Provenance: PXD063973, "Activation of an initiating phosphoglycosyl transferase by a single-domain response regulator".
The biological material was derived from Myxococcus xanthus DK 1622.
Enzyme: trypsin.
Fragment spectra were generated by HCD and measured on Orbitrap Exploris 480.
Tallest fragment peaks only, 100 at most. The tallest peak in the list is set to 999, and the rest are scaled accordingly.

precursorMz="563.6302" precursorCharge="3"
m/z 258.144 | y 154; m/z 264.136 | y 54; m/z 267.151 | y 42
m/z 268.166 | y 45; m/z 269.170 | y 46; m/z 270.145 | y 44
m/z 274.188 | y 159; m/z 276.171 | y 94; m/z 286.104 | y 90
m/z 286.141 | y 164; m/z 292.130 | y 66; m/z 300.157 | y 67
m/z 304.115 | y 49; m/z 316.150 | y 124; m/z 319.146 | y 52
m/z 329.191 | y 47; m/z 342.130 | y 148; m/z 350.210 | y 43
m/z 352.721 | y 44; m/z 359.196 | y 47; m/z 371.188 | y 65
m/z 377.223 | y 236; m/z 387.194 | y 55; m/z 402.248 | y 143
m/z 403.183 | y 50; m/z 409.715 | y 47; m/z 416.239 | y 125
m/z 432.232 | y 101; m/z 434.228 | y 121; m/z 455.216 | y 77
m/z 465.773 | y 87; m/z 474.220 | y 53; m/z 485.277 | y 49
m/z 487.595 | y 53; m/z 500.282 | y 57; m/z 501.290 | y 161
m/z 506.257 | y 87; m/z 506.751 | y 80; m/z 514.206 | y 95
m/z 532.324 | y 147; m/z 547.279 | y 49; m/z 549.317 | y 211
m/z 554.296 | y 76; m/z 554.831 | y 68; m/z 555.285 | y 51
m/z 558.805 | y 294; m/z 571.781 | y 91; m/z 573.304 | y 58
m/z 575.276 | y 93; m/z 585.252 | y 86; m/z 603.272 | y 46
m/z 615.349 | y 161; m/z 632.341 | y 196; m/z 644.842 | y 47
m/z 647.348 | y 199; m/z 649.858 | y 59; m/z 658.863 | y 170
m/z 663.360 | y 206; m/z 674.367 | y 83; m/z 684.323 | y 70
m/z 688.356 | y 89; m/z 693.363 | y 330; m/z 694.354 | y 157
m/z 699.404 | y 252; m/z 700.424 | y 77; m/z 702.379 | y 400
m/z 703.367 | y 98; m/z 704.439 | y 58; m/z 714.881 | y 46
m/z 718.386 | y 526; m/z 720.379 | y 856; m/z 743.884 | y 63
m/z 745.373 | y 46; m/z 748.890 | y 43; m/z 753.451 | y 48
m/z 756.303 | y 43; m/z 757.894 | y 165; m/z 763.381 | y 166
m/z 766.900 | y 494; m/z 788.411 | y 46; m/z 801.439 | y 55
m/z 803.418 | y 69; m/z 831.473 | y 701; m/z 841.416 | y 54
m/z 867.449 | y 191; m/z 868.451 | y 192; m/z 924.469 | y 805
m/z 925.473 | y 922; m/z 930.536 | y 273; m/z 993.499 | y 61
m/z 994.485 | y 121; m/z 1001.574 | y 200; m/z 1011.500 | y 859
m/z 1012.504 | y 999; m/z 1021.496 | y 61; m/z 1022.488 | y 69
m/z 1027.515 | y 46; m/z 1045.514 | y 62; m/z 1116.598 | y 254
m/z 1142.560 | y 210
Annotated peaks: 532.324 y4, 647.348 y5 +D, 718.386 y6 +A, 831.473 y7 +L, 416.239 y7 2+, 930.536 y8 +V, 465.773 y8 2+, 1001.574 y9 +A, 501.290 y9 2+, 1116.598 y10 +D, 558.805 y10 2+, 615.349 y11 2+ +L, 658.863 y12 2+ +S, 702.379 y13 2+ +S, 766.900 y14 2+ +E, 286.141 b3 +GVE, 757.894 b15 2+, 649.858 y12-H2O 2+, 748.890 b15-H2O 2+, 258.144 a3, 286.104 int(ESS-H2O), 300.157 int(LDA), 304.115 int(ESS), 316.150 int(VES), 403.183 int(VESS)
Sequences that fit:
* GVESSLDAVLADQTKR (99%)
PTMs: none
Elemental formula: C70H121N21O27
Mass error: -3.1 ppm
Explained intensity: 32%
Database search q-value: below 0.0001
Organism: Myxococcus xanthus
Probably mixed in: ISGFGNFQVR, 2+, precursor 562.80. Ions: 274.188 y2, 402.248 y3, 549.317 y4, 663.360 y5, 720.379 y6, 867.449 y7, 924.469 y8, 1011.500 y9